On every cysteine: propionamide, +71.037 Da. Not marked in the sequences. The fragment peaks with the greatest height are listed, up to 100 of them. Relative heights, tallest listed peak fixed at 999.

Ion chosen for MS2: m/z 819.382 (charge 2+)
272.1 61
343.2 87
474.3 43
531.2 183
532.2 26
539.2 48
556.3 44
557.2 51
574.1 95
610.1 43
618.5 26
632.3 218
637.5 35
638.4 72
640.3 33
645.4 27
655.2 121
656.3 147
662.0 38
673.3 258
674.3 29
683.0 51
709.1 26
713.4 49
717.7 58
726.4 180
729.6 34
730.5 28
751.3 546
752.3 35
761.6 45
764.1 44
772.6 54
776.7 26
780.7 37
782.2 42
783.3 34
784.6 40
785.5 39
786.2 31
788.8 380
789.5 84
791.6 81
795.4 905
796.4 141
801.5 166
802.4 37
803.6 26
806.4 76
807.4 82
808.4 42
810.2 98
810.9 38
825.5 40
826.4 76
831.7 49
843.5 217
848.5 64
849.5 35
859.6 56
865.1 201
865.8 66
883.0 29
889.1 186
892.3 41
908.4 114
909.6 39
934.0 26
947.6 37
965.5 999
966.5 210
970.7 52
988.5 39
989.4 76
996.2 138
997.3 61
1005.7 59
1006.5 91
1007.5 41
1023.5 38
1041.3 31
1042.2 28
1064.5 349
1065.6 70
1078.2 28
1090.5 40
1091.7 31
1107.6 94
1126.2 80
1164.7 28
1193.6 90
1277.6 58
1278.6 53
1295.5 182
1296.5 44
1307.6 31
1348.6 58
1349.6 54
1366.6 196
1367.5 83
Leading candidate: DASGNEVGIYTGMAPR (confident)
PTMs: none
Elemental formula: C68H108N20O25S
Theoretical neutral mass: 1636.7515 Da
Matched intensity: 59%
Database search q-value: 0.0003
Observed mass: 1636.749 Da
Order not shown by the fragments: D1-A2, S3-G4, P15-R16
What each peak is:
| m/z | ion |
|---|---|
| 272.1 | y2+ |
| 343.2 | y3+ |
| 474.3 | y4+ |
| 531.2 | y5+ |
| 632.3 | y6+ |
| 795.4 | y7+ |
| 908.4 | y8+ |
| 965.5 | y9+ |
| 1064.5 | y10+ |
| 1193.6 | y11+ |
| 1307.6 | y12+ |
| 726.4 | y14++ |
| 574.1 | b6+ |
| 673.3 | b7+ |
| 843.5 | b9+ |
| 1006.5 | b10+ |
| 1107.6 | b11+ |
| 1295.5 | b13+ |
| 1366.6 | b14+ |
| 557.2 | b6-NH3+ |
| 655.2 | b7-H2O+ |
| 656.3 | b7-NH3+ |
| 826.4 | b9-NH3+ |
| 989.4 | b10-NH3+ |
| 1090.5 | b11-NH3+ |
| 1277.6 | b13-H2O+ |
| 1348.6 | b14-H2O+ |
| 810.2 | parent-H2O++ |
| 532.2 | y5+ isotope |
| 674.3 | b7+ isotope |
| 796.4 | y7+ isotope |
| 909.6 | y8+ isotope |
| 966.5 | y9+ isotope |
| 1007.5 | b10+ isotope |
| 1065.6 | y10+ isotope |
| 1091.7 | b11-NH3+ isotope |
| 1296.5 | b13+ isotope |
| 1367.5 | b14+ isotope |

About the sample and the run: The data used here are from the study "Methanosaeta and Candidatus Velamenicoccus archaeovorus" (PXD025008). The sample: run type: fraction series; organism: Methanosaeta and Candidatus Velamenicoccus archaeovorus (enrichment culture); material: cells; medium: methanogenic medium with limonene as carbon source; fraction: gel slice 10. The proteins were cleaved with trypsin. Which instrument and fragmentation? LTQ Orbitrap Velos and CID. MS2 resolution: low (0.5 m/z tolerance).